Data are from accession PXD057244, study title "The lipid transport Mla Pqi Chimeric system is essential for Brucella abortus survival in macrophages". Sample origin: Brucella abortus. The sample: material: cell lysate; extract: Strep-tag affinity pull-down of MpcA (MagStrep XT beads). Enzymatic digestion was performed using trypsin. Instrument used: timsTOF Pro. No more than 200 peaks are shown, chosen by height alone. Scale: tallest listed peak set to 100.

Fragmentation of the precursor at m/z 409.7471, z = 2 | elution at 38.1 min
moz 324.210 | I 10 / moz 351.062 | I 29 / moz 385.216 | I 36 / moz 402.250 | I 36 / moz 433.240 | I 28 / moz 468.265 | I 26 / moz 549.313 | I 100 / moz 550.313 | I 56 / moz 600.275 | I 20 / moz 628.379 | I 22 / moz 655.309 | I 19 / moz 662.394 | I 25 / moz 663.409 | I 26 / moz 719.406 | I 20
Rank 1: VGIFGLGR (prob. 99%)
Modifications: none
Chemical formula: C38H63N11O9
Share of listed intensity explained: 60%
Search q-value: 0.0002
Protein match: D-isomer specific 2-hydroxyacid dehydrogenase family protein (BruAb2_0251, Q579J7)
Position in protein: 148-155
Precursor neutral mass: 817.480 Da
Order not shown by the fragments: G5-R8
Fragment annotation:
* 402.250 = y4
* 549.313 = y5
* 662.394 = y6
* 719.406 = y7
* 385.216 = y4-NH3
* 550.313 = y5 13C